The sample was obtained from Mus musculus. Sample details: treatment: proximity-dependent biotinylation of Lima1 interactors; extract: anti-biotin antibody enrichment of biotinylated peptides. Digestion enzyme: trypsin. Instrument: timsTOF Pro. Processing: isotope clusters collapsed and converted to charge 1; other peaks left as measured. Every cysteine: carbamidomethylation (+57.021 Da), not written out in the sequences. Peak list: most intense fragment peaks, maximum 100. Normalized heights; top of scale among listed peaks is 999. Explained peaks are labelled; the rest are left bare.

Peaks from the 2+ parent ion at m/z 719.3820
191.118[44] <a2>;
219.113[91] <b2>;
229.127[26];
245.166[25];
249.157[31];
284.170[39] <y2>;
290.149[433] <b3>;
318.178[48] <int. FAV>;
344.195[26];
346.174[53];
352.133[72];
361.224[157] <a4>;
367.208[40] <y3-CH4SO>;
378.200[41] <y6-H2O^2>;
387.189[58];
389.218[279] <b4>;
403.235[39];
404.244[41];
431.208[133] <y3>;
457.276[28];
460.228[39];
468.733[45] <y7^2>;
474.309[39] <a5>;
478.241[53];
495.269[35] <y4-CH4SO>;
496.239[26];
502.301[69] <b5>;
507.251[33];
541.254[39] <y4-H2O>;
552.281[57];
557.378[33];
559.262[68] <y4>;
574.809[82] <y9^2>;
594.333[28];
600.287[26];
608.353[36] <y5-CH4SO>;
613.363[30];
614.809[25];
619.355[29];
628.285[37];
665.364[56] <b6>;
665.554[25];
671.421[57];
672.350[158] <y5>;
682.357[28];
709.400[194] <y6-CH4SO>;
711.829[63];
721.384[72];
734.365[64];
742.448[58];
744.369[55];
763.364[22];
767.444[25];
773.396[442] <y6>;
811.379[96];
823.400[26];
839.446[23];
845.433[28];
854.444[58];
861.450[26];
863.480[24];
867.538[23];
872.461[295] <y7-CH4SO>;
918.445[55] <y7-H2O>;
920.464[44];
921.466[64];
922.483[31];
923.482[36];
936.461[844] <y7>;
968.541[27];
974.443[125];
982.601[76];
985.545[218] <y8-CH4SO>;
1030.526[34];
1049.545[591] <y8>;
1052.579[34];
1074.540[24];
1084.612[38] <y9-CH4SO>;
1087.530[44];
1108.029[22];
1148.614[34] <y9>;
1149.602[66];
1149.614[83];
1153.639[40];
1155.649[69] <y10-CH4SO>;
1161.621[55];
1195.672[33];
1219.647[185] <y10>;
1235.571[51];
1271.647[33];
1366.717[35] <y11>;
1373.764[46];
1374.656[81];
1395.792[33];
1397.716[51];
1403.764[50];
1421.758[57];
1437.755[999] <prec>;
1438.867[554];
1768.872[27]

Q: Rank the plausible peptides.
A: AFAVIYTLQM(ox)HK, firm

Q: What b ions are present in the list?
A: b2, b3, b4, b5 and b6.

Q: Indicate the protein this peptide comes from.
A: Novel KRAB box and zinc finger, C2H2 type domain containing protein (Gm14295, A2BG91), residues 279 to 290; number of other genes with the same peptide: 5.

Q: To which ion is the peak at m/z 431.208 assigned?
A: m/z 431.208 is due to y3, that is, the last 3 residues (MHK), charge 1+.

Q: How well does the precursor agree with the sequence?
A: Calculation gives m/z 719.3816, hence an error of +0.6 ppm.